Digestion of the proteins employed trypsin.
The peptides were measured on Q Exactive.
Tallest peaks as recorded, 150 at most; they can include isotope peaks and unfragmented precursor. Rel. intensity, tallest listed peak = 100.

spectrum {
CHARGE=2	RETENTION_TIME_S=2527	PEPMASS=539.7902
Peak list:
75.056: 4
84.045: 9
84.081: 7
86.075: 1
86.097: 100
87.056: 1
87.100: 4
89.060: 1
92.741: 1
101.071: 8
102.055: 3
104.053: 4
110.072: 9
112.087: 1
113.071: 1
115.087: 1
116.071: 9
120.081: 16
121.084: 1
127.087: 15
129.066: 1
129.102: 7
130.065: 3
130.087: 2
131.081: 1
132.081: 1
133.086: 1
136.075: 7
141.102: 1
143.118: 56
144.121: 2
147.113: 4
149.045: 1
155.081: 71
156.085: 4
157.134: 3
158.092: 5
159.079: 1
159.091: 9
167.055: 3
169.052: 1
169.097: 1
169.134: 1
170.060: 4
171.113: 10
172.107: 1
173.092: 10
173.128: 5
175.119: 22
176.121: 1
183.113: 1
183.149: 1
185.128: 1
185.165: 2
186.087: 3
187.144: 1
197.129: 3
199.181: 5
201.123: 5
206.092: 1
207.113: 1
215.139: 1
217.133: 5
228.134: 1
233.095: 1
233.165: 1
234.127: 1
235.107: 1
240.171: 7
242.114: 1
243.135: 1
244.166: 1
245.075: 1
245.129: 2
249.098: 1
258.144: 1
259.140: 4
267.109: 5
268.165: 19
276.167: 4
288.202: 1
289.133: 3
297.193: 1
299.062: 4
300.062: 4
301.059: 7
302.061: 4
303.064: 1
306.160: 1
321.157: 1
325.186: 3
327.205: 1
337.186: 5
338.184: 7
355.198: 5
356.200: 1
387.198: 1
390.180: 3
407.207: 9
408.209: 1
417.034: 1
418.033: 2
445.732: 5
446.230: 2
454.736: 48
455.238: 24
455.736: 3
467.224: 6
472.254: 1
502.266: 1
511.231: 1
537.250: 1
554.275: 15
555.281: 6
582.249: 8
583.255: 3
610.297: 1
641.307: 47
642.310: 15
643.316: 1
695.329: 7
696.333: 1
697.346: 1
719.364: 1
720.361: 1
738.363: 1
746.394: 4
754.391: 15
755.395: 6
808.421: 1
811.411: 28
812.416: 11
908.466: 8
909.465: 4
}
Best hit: GIPGLSFMTR
Confidence: high
Formula: C48H79N13O13S; Share of listed intensity explained: 73%; Bond coverage: 8 of 9; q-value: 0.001; Cleavage: one end was not made by the enzyme
Fragment ions: immonium L/I (86.097) | immonium L/I isotope (87.100) | immonium M (104.053) | immonium R-NH3 (112.087) | immonium F (120.081) | immonium F isotope (121.084) | int PG-CO (127.087) | a2+ (143.118) | a2+ isotope (144.121) | int PG (155.081) | int PG isotope (156.085) | y1-NH3+ (158.092) | b2+ (171.113) | int LS-CO (173.128) | y1+ (175.119) | y1+ isotope (176.121) | int LS-H2O (183.113) | int LS (201.123) | int SF-CO (207.113) | int MT (233.095) | int SF (235.107) | a3+ (240.171) | int GLS (258.144) | y2-NH3+ (259.140) | b3+ (268.165) | y2+ (276.167) | a4+ (297.193) | y5++ (321.157) | b4+ (325.186) | int PGLS (355.198) | int PGLS isotope (356.200) | y3-NH3+ (390.180) | y3+ (407.207) | y3+ isotope (408.209) | y8-H2O++ (445.732) | y8-H2O++ isotope (446.230) | y8++ (454.736) | y8++ isotope (455.238) | y8++ 2nd isotope (455.736) | int PGLSF (502.266) | y4-NH3+ (537.250) | y4+ (554.275) | y4+ isotope (555.281) | y5+ (641.307) | y5+ isotope (642.310) | y5+ 2nd isotope (643.316) | y6+ (754.391) | y6+ isotope (755.395) | y7+ (811.411) | y7+ isotope (812.416) | y8+ (908.466) | y8+ isotope (909.465)